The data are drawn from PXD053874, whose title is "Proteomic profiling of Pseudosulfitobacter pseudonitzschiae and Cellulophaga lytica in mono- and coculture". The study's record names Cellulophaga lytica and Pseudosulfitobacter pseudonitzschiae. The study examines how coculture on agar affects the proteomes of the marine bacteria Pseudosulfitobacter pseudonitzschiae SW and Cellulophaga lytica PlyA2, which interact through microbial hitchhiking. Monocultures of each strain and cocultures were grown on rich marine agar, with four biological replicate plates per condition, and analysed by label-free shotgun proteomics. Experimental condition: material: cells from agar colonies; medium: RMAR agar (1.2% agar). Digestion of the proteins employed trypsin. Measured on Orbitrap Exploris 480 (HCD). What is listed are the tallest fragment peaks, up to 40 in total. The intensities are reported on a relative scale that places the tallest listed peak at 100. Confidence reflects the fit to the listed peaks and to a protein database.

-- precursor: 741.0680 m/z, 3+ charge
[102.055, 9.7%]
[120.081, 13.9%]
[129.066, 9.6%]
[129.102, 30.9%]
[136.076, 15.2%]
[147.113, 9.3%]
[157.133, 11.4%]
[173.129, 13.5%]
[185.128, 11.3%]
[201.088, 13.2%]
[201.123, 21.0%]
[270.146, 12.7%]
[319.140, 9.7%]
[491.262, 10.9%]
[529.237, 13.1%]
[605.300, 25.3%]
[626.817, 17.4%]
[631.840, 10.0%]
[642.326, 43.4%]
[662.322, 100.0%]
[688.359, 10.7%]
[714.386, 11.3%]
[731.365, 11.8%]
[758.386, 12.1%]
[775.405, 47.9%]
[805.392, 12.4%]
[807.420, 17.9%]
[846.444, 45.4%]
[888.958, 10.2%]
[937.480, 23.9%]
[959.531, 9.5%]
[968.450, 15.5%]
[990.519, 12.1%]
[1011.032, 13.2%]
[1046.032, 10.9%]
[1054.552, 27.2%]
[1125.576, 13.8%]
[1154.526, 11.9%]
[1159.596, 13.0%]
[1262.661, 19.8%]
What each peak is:
491.262 → y5
605.300 → y6 +N
662.322 → y7 +G
775.405 → y8 +I
846.444 → y9 +A
959.531 → y10 +I
1159.596 → y12 +EA
1011.032 → y20²⁺
1054.552 → y21²⁺ +S
201.123 → b2 +IS
1262.661 → b12
631.840 → b12²⁺
758.386 → y8-NH3
1046.032 → y21-NH3²⁺
270.146 → b3-H2O
173.129 → a2
157.133 → internal-LA-CO
185.128 → internal-LA
201.088 → internal-EA
102.055 → E immonium
136.076 → Y immonium
Candidates:
#1 ISSLADAYKIEAIAIGNGTASR	0.90
Molecular formula: C96H161N27O33
Bonds covered: 9 of 21
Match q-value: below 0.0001
Species: Cellulophaga lytica
Order taken from the database: S3-I10, E11-A12, G18-R22